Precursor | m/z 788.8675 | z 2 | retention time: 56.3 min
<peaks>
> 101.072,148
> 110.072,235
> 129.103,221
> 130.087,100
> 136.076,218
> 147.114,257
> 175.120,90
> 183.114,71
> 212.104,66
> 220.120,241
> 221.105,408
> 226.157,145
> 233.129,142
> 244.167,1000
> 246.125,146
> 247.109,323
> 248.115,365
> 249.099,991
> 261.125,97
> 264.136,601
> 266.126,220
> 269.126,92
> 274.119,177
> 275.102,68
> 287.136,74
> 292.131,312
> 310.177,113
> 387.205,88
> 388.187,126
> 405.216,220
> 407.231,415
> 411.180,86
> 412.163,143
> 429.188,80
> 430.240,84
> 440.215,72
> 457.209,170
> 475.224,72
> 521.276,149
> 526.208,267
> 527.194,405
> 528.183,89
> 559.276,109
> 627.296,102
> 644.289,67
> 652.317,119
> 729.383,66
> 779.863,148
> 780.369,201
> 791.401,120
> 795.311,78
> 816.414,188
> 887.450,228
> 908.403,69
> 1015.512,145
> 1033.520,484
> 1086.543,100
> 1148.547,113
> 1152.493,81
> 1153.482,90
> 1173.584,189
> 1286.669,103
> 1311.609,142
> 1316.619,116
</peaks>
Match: QHYDPNGIMNPYK
Probability correct: 99%
Not ruled out: none found
Modified residues: none
Formula: C70H101N19O21S
Monoisotopic mass: 1575.7140 Da
Explained intensity: 52%
Protein match: D-2-hydroxyglutarate dehydrogenase, mitochondrial (AIP2, A0A1D8PJK5)
Taxon: Candida albicans
What each peak is:
147.114 → y1
310.177 → y2
407.231 → y3
521.276 → y4
652.317 → y5
1033.520 → y9
1148.547 → y10
1311.609 → y11
266.126 → b2
429.188 → b3
129.103 → y1-H2O
130.087 → y1-NH3
248.115 → b2-H2O
249.099 → b2-NH3
411.180 → b3-H2O
412.163 → b3-NH3
526.208 → b4-H2O
527.194 → b4-NH3
795.311 → b7-NH3
908.403 → b8-NH3
1152.493 → b10-H2O
1153.482 → b10-NH3
101.072 → a1
779.863 → parent-H2O 2+
212.104 → PN internal
233.129 → PY-CO internal
261.125 → PY internal
269.126 → PNG internal
627.296 → PNGIMN internal
110.072 → imm. H
136.076 → imm. Y
780.369 → parent-H2O 2+ 13C
Probable co-eluting peptide: QYLSAQASAVEADPK/2 at m/z 789.40, with y2 244.167, b2 292.131, b3 405.216, y5 559.276, y7 729.383, y8 816.414, y9 887.450, y10 1015.512, y11 1086.543, y12 1173.584, y13 1286.669

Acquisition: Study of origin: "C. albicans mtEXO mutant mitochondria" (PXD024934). Source organism: Candida albicans. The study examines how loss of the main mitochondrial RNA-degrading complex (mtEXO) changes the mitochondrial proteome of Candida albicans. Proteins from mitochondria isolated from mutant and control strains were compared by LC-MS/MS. The sample: material: isolated mitochondria; extract: FASP trypsin digest. The protein sample was treated with trypsin for digestion. The peptide ions were fragmented by HCD; the mass spectrometer was LTQ Orbitrap Elite.